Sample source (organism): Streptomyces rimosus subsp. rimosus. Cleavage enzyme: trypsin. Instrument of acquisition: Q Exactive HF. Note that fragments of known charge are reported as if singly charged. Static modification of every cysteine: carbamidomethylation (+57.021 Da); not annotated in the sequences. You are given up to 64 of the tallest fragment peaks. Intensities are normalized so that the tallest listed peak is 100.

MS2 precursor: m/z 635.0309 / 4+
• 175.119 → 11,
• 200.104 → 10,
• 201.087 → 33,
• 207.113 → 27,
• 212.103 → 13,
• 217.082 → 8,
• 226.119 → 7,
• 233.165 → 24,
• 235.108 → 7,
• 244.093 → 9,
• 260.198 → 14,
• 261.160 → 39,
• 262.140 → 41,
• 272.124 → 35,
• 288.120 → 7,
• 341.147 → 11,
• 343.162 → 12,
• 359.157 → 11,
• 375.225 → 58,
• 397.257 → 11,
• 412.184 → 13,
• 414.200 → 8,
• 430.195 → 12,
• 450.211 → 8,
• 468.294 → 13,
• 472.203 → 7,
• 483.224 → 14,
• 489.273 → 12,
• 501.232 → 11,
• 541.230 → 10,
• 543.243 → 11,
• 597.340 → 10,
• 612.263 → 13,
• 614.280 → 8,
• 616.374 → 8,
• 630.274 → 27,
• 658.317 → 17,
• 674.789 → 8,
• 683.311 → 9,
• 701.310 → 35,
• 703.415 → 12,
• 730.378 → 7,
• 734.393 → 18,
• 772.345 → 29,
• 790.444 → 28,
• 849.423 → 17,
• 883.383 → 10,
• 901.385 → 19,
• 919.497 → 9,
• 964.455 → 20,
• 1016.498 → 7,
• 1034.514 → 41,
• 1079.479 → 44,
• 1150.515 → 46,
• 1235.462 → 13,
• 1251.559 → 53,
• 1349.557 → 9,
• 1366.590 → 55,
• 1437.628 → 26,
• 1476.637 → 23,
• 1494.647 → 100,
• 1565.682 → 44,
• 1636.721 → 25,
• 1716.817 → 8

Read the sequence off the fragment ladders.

A precursor at m/z 635.0309 with charge 4+ means a neutral mass of 2536.094 Da.

Starting from water plus a proton (19.018), the y series reads from the C-terminus:
y2 260.198: +241.180 = maybe K + L/I; order not shown
y3 397.257: +137.059 = H
y4 468.294: +71.037 = A
y5 597.340: +129.046 = E
y6 734.393: +137.053 = H
y7 849.423: +115.030 = D
y8 964.455: +115.032 = D
y9 1079.479: +115.024 = D
y10 1150.515: +71.036 = A
y11 1251.559: +101.044 = T
y12 1366.590: +115.031 = D
y13 1437.628: +71.038 = A
y14 1494.647: +57.019 = G
y15 1565.682: +71.035 = A
y16 1636.721: +71.039 = A
Delta (MH+ - last y): 900.38 = a gap, left open

From the N-terminus, the b series, with one proton (1.007) as its origin:
b 359.157: +358.150 = a gap, left open
b 430.195: +71.038 = A
b 501.232: +71.037 = A
b 630.274: +129.042 = E
b 701.310: +71.036 = A
b 772.345: +71.035 = A
b 901.385: +129.040 = E

Combined: [358.150]AAEAAEAAGADTADDDHEAH[241.180]. These steps give only the mass of each gap.

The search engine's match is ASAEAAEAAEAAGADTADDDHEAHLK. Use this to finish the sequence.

ASAE accounts for the 358.150 gap (calc. 358.149).
LK accounts for the 241.180 gap (calc. 241.179).
Calculated mass 2536.095 Da; observed 2536.094 Da.

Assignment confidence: very strong, 99%
Peak identities: 1494.647 (y_14); 1366.590 (y_12); 1251.559 (y_11); 1150.515 (y_10); 1079.479 (y_9); 1565.682 (y_15); 272.124 (internal AEA); 701.310 (b_8); 201.087 (internal AE); 772.345 (b_9); 630.274 (b_7); 1437.628 (y_13); 1636.721 (y_16); 1476.637 (y_14-H2O); 964.455 (y_8); 901.385 (b_10); 734.393 (y_6); 849.423 (y_7); 260.198 (y_2); 483.224 (b_6-H2O); 212.103 (b_3-H2O); 412.184 (b_5-H2O); 468.294 (y_4); 612.263 (b_7-H2O); 343.162 (internal AEAA); 430.195 (b_5); 501.232 (b_6); 359.157 (b_4); 341.147 (b_4-H2O); 397.257 (y_3); 597.340 (y_5); 883.383 (y_17(2+)); 200.104 (internal AAG); 1349.557 (y_12-NH3); 244.093 (internal GAD); 674.789 (y_12-H2O(2+)); 217.082 (internal DT); 288.120 (internal SAE)